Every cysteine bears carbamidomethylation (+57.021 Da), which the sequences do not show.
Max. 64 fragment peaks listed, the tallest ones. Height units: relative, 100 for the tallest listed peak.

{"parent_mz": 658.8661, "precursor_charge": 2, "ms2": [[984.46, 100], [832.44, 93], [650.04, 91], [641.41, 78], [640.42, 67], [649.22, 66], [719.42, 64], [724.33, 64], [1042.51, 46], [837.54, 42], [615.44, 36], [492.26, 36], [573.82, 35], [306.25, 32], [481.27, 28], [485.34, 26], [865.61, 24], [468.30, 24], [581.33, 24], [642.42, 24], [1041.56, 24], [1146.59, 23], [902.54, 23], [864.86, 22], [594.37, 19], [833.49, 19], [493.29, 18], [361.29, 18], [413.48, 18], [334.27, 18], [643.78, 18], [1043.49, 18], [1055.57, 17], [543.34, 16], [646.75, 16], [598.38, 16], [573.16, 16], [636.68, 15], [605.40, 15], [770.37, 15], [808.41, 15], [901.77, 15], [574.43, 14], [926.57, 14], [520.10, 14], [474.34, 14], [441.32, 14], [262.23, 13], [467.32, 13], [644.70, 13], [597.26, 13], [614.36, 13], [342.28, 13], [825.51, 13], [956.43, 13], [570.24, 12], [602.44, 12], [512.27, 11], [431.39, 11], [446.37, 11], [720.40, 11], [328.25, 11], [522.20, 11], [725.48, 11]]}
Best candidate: GISNLINLMVDK - almost certain
Modified residues: none | Formula: C57H101N15O18S | Precursor error: +0.5 ppm | Share of listed intensity explained: 36% | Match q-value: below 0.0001 | Precursor neutral mass: 1315.718 Da
Peak assignments: [(262.23, "y2"), (361.29, "y3"), (467.32, "b5-18"), (468.30, "b5-17"), (485.34, "b5"), (492.26, "y4"), (573.82, "y10^2"), (581.33, "b6-17"), (598.38, "b6"), (605.40, "y5"), (650.04, "precursor-18^2"), (719.42, "y6"), (720.40, "y6+i"), (808.41, "b8-17"), (825.51, "b8"), (832.44, "y7"), (833.49, "y7+i"), (956.43, "b9"), (1041.56, "y9-18"), (1055.57, "b10"), (1146.59, "y10")]

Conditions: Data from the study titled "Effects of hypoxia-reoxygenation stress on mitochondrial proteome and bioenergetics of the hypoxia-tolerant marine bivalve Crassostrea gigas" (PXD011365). The sample comes from Magallana gigas. Sample conditions: material: gill mitochondria; extract: phosphoprotein-enriched mitochondrial proteins. Proteins were cut into peptides with trypsin. The fragment scans are low resolution (about ±0.5 m/z).